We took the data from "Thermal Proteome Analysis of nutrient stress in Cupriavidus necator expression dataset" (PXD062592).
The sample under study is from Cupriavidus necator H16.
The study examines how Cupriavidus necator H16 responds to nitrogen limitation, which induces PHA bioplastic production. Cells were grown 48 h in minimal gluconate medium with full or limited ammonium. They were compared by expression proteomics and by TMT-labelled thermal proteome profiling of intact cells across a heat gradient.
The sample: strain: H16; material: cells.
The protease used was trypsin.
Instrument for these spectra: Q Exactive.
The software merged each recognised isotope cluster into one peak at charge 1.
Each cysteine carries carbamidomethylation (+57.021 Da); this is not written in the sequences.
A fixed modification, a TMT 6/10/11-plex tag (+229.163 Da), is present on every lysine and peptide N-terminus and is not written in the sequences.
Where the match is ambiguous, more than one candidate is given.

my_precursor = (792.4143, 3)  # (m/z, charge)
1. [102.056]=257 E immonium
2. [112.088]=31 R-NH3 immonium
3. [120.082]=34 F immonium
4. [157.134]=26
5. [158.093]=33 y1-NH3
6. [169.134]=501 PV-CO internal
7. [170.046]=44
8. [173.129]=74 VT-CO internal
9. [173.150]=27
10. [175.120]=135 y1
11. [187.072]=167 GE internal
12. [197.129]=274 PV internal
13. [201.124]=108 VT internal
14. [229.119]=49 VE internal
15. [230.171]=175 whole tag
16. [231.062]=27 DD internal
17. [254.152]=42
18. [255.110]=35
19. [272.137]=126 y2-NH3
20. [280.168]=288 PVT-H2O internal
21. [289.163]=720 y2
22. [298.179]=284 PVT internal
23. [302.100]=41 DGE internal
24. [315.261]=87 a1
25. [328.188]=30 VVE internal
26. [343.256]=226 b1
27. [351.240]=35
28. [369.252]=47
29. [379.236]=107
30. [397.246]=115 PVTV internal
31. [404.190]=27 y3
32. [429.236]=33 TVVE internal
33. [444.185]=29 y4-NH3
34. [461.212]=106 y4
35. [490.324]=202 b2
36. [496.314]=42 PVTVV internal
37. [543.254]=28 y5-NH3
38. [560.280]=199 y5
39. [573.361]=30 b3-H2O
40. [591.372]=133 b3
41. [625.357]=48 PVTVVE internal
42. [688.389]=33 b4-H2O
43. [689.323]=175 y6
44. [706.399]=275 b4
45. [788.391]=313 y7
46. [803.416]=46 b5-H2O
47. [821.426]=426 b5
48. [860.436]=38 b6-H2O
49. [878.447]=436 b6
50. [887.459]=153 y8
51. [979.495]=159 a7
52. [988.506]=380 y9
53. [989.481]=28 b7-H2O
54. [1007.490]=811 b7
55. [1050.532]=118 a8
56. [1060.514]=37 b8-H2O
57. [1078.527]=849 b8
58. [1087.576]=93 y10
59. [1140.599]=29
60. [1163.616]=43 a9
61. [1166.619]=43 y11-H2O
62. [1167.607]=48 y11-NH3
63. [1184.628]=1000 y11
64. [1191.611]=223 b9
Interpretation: IFTDDGEAIPVTVVEVGDNR (prob. 99%)
PTMs: only the fixed ones
Precursor mass error: -0.4 ppm
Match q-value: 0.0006
Source protein: Large ribosomal subunit protein uL3 (rplC, Q0K619)
Neutral mass: 2374.221 Da
Stretches of unproven order: none